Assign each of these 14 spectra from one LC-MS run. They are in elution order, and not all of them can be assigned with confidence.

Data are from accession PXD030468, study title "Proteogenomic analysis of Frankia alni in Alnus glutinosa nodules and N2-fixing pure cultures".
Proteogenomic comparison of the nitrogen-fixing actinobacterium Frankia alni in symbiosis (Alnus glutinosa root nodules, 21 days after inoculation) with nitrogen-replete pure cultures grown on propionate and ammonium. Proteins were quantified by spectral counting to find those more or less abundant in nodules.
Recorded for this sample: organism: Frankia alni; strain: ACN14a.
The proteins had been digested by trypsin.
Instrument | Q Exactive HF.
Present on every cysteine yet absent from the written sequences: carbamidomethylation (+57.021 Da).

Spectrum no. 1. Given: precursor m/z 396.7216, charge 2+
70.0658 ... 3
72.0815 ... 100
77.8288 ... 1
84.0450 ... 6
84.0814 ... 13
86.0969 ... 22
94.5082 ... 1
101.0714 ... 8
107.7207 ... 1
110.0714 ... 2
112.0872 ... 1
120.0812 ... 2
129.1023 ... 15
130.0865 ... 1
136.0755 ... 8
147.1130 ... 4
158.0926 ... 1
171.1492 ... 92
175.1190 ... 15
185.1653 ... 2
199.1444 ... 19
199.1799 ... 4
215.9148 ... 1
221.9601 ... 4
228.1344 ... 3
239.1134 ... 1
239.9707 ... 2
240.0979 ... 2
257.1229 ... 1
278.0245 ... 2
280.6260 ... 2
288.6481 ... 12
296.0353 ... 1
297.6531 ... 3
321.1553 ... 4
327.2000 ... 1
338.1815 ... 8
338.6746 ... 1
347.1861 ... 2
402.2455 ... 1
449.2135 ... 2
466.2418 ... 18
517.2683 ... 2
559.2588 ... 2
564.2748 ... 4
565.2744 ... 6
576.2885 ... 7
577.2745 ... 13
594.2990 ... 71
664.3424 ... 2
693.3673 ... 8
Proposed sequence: VVAGAGYR
How sure: 65%
Peak annotations: imm(V) = 72.0815, imm(R-17) = 112.0872, imm(Y) = 136.0755, y1-17 = 158.0926, a2 = 171.1492, y1 = 175.1190, b2 = 199.1444, int(VAG) = 228.1344, int(AGAG) = 257.1229, y6(2+) = 297.6531, y2-17 = 321.1553, b4 = 327.2000, y2 = 338.1815, y7-17(2+) = 338.6746, y7(2+) = 347.1861, y4-17 = 449.2135, y4 = 466.2418, y6-17 = 577.2745, y6 = 594.2990, y7 = 693.3673

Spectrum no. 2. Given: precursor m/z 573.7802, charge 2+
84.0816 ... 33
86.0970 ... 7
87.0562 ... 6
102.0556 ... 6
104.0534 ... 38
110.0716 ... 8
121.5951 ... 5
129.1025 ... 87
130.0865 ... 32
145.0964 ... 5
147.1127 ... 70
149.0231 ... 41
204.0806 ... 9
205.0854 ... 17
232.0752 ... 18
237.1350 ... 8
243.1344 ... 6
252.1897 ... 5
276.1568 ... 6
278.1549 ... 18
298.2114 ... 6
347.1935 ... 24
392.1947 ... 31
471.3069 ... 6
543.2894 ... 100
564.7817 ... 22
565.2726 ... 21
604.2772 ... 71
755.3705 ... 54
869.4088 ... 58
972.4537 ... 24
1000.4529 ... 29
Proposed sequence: no confident match

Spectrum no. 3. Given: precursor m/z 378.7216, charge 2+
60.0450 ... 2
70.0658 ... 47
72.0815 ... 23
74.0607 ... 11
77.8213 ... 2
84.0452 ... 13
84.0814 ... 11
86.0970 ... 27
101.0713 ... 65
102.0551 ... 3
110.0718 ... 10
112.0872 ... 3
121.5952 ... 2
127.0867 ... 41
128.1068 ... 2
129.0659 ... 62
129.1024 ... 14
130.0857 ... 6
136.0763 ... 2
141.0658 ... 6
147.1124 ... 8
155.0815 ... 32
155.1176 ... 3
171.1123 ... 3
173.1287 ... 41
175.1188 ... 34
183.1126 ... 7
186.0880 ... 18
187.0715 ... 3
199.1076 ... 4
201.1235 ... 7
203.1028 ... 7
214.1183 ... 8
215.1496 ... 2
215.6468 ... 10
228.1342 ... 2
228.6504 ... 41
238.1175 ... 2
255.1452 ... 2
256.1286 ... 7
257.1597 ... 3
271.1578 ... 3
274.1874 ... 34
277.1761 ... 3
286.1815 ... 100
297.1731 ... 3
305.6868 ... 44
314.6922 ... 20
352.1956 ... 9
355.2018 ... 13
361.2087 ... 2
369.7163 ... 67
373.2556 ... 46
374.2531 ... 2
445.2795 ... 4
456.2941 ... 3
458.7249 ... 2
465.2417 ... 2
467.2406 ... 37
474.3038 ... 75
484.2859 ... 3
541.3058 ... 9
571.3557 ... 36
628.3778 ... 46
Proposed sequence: GAGPTVVR
How sure: 90%
Modifications: none
Matched intensity: 80%
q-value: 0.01
Peak annotations: imm(P) = 70.0658, imm(V) = 72.0815, imm(T) = 74.0607, a2 = 101.0713, imm(R-17) = 112.0872, int(GP-28) = 127.0867, b2 = 129.0659, int(GP) = 155.0815, int(PT-28) = 171.1123, int(TV-28) = 173.1287, y1 = 175.1188, int(TV-18) = 183.1126, b3 = 186.0880, int(PT) = 199.1076, int(TV) = 201.1235, y4-18(2+) = 228.6504, int(GPT-18) = 238.1175, int(GPT) = 256.1286, y2-17 = 257.1597, y2 = 274.1874, y5-18(2+) = 277.1761, y5(2+) = 286.1815, y6-18(2+) = 305.6868, y6(2+) = 314.6922, precursor-18(2+) = 369.7163, y3 = 373.2556, y4-18 = 456.2941, b6-18 = 465.2417, y4 = 474.3038, y5 = 571.3557, y6 = 628.3778

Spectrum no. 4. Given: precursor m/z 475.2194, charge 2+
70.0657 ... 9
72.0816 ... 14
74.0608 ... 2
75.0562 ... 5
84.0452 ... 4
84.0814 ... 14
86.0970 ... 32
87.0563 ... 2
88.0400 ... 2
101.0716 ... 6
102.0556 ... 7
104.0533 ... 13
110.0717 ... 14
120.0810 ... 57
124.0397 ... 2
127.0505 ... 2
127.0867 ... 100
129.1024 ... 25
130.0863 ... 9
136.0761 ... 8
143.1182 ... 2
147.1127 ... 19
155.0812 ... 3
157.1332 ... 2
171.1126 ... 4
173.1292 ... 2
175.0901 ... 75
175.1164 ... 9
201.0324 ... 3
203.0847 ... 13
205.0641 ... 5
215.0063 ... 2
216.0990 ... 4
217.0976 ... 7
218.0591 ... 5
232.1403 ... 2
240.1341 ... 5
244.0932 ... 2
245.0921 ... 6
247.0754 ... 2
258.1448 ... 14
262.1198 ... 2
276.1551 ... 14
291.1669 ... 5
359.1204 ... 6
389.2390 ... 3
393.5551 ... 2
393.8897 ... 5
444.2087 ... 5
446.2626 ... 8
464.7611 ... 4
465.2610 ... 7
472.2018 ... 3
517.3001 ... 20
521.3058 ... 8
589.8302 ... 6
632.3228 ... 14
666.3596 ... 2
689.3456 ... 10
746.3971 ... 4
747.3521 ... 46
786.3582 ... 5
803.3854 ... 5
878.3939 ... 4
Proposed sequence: AMDDAGLEK
How sure: 99%
Modifications: none
Matched intensity: 50%
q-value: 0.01
Peak annotations: imm(E-18) = 84.0452, imm(K-17) = 84.0814, imm(L/I) = 86.0970, imm(D) = 88.0400, imm(E) = 102.0556, imm(M) = 104.0533, y1-18 = 129.1024, y1-17 = 130.0863, int(GL-28) = 143.1182, y1 = 147.1127, int(GL) = 171.1126, a2 = 175.0901, b2 = 203.0847, int(DAG) = 244.0932, int(MD) = 247.0754, y2-18 = 258.1448, y2 = 276.1551, int(DDAG) = 359.1204, y3 = 389.2390, y4 = 446.2626, y5 = 517.3001, y6 = 632.3228, y7 = 747.3521, y8 = 878.3939

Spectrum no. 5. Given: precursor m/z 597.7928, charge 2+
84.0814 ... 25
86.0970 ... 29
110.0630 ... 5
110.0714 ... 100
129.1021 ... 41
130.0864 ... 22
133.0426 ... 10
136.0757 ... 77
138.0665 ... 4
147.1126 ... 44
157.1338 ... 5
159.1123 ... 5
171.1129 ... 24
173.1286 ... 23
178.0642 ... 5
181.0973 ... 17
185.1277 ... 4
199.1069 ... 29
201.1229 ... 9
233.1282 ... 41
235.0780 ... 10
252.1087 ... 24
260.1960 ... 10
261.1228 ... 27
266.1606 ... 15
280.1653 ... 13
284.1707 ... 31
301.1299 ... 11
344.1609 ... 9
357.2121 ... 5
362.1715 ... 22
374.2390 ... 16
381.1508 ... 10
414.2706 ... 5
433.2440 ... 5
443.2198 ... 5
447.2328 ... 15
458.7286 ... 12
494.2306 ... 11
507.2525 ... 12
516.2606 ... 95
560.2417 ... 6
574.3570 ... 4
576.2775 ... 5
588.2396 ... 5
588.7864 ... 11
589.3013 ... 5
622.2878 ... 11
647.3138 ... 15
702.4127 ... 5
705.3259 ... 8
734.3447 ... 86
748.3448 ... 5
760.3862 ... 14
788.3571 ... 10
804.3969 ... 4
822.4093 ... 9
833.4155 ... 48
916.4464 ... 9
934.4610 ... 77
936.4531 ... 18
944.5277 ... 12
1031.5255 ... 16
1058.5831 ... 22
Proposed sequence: unidentified
A peptide near this m/z would explain some peaks: HNEIQTVNIK/2 at m/z 598.32, with y1 = 147.1126, b2 = 252.1087, y2 = 260.1960, y3 = 374.2390, b3 = 381.1508, y5 = 574.3570, y6 = 702.4127, b7 = 822.4093, b8 = 936.4531, y9 = 1058.5831

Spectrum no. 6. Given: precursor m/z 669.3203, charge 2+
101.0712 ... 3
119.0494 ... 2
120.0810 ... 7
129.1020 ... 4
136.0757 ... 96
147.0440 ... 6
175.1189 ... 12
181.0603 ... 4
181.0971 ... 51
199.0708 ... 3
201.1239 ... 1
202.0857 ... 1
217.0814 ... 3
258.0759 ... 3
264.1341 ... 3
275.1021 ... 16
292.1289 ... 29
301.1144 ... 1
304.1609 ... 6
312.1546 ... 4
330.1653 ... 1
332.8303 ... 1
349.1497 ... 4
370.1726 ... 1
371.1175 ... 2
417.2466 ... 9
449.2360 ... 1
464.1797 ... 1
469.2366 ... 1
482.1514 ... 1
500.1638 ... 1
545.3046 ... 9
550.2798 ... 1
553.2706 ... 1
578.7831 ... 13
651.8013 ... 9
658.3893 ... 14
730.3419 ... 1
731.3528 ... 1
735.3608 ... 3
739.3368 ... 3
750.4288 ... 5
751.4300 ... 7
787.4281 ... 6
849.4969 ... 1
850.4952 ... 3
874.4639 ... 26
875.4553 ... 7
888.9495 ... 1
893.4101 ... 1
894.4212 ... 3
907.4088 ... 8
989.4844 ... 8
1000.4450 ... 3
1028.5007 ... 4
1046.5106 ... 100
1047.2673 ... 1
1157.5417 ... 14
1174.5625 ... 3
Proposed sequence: no reliable match

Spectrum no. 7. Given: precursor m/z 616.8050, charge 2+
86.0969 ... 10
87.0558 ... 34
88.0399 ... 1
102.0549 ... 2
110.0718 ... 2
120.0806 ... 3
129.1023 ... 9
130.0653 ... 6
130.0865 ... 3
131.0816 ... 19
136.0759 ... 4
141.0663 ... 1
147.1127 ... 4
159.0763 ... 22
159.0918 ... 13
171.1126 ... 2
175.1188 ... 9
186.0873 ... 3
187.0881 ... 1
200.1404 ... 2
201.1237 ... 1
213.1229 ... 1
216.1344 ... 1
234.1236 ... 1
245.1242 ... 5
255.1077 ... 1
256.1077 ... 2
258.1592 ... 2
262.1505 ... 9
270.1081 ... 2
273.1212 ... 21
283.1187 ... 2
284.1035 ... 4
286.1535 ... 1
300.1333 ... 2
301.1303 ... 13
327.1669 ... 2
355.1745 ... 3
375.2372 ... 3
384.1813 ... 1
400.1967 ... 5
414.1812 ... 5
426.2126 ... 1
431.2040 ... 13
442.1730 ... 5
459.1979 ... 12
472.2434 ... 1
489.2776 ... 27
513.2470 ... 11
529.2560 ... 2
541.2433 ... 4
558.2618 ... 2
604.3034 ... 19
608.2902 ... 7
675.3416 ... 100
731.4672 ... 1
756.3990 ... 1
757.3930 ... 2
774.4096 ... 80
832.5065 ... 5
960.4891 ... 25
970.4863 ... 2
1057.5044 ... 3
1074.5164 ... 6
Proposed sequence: no reliable match

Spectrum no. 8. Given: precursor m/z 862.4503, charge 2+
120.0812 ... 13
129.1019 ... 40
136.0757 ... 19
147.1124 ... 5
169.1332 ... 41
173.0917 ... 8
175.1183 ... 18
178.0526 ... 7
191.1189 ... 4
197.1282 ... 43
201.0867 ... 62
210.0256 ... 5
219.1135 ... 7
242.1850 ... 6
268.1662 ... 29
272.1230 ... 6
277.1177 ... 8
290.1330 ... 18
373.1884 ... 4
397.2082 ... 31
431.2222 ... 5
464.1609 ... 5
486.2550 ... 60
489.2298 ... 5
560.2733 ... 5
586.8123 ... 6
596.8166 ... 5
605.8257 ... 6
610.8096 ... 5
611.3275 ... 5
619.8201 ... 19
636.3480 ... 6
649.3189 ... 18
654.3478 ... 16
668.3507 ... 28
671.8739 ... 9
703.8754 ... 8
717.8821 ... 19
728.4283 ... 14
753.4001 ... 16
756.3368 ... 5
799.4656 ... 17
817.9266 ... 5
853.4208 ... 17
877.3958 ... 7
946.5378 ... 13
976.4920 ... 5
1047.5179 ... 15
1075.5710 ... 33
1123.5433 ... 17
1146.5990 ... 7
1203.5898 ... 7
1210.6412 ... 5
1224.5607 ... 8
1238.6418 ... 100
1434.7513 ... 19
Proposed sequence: unassigned

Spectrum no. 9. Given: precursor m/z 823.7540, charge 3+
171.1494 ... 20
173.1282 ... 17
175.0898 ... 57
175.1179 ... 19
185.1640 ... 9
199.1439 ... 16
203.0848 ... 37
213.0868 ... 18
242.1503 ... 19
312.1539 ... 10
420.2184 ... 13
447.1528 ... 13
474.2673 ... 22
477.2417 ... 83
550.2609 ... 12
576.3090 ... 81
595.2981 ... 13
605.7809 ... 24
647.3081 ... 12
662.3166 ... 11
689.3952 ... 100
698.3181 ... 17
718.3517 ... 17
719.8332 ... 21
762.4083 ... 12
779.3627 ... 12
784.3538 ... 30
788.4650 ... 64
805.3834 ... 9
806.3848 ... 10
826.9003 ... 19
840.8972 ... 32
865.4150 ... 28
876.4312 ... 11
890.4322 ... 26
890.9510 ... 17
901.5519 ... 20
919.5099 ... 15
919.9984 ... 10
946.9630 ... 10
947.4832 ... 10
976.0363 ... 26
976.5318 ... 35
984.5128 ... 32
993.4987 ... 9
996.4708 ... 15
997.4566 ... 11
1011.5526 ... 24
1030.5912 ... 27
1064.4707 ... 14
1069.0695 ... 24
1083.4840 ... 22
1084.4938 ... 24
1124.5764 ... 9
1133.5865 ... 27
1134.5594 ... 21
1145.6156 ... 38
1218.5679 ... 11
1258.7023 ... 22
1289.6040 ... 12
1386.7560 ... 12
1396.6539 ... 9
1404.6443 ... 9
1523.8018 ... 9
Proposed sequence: unidentified

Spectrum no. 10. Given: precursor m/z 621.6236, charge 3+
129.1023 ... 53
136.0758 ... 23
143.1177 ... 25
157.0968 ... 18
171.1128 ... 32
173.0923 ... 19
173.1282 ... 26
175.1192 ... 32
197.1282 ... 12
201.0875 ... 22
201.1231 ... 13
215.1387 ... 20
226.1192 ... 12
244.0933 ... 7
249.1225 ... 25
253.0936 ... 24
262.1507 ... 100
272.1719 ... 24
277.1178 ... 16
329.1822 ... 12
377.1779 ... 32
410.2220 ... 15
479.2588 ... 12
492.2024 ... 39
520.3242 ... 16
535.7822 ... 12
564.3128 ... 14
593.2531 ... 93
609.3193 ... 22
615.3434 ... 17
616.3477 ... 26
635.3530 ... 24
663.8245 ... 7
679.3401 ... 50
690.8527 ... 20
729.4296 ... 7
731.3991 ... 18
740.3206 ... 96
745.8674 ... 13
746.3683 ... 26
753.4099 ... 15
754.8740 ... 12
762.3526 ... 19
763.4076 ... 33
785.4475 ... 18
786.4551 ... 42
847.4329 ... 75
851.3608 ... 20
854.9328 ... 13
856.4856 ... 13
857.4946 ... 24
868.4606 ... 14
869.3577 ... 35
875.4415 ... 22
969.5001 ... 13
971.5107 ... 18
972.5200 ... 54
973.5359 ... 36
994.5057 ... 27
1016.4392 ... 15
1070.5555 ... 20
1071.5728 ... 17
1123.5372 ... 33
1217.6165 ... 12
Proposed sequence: no reliable match

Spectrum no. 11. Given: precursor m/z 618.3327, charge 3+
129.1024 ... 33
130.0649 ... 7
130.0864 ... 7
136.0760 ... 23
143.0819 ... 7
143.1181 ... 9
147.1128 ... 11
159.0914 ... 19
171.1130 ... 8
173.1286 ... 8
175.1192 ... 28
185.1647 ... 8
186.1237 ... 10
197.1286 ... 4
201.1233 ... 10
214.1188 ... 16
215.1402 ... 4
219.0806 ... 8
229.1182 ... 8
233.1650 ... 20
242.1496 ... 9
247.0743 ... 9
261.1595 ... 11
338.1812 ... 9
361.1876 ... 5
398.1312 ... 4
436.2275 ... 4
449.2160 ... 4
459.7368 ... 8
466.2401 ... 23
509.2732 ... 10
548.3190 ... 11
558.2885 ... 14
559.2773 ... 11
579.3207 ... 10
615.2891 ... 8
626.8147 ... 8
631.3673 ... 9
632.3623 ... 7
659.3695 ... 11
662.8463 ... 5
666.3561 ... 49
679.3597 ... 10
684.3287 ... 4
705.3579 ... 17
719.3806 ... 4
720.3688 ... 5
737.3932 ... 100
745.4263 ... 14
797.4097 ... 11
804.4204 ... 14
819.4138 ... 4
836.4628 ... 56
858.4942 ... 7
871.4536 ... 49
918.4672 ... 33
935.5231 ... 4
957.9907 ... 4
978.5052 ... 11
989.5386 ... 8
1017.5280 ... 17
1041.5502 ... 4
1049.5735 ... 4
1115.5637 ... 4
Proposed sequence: TKDNVFVNVVASIQYR
How sure: 99%
Modifications: none
Matched intensity: 59%
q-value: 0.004
Peak annotations: imm(Y) = 136.0760, int(VA-28) = 143.1181, int(VA) = 171.1130, int(SI-28) = 173.1286, y1 = 175.1192, int(NV-28) = 186.1237, int(SI) = 201.1233, int(NV) = 214.1188, int(IQ) = 242.1496, y2 = 338.1812, int(NVF) = 361.1876, y3-17 = 449.2160, b8(2+) = 459.7368, y3 = 466.2401, b9(2+) = 509.2732, b5 = 558.2885, y4 = 579.3207, y5 = 666.3561, b6 = 705.3579, y6-18 = 719.3806, y6-17 = 720.3688, y6 = 737.3932, b7 = 804.4204, y7 = 836.4628, b8 = 918.4672, y8 = 935.5231, a9 = 989.5386, b9 = 1017.5280, y9 = 1049.5735

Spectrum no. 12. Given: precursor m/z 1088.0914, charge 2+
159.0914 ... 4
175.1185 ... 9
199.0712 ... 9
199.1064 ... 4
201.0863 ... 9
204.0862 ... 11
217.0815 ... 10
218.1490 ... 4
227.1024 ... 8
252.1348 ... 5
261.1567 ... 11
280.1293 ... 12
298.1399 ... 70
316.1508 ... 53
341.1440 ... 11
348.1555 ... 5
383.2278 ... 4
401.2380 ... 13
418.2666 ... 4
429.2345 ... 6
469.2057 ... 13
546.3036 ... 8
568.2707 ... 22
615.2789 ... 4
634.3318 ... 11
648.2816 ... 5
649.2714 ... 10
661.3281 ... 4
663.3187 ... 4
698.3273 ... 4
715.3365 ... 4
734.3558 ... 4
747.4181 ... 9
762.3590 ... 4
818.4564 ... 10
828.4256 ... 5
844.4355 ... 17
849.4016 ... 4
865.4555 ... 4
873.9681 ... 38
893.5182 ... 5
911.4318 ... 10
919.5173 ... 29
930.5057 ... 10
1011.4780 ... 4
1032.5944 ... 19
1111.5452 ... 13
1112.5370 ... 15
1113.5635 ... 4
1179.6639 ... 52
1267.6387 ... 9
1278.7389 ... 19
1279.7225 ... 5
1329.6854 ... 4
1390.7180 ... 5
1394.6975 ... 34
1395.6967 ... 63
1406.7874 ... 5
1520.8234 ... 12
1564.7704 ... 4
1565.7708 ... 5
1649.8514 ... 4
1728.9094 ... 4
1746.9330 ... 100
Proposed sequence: unassigned

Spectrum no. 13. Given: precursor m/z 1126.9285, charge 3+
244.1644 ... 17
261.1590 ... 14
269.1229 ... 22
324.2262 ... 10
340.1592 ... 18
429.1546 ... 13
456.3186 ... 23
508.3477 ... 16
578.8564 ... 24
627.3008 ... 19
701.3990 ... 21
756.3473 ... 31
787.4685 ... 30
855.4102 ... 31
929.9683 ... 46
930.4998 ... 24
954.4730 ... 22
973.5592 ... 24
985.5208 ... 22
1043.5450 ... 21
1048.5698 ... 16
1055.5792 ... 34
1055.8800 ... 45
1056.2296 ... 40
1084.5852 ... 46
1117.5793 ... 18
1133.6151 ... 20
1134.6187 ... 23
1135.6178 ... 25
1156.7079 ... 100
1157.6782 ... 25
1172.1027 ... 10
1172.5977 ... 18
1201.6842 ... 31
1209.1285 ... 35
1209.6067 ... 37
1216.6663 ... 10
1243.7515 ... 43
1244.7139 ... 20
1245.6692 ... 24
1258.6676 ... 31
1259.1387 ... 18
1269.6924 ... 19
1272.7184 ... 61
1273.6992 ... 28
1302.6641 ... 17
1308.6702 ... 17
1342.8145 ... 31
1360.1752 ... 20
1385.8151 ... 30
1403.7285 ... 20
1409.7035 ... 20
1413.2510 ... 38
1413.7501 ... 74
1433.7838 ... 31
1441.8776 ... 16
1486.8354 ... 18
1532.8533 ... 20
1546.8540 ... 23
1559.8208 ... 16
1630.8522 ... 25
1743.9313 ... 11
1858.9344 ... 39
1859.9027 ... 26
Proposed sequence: no peptide assigned

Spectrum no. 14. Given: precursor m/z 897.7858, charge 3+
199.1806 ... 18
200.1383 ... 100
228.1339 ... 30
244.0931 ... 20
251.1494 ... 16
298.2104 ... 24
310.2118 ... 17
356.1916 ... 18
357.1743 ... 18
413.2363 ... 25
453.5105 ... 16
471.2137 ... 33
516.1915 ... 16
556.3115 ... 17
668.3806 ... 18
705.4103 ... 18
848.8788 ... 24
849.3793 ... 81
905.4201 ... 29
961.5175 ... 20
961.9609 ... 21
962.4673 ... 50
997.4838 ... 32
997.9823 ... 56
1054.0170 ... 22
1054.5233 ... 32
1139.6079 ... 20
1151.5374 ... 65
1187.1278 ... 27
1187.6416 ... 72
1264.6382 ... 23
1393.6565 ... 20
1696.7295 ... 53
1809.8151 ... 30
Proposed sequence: unidentified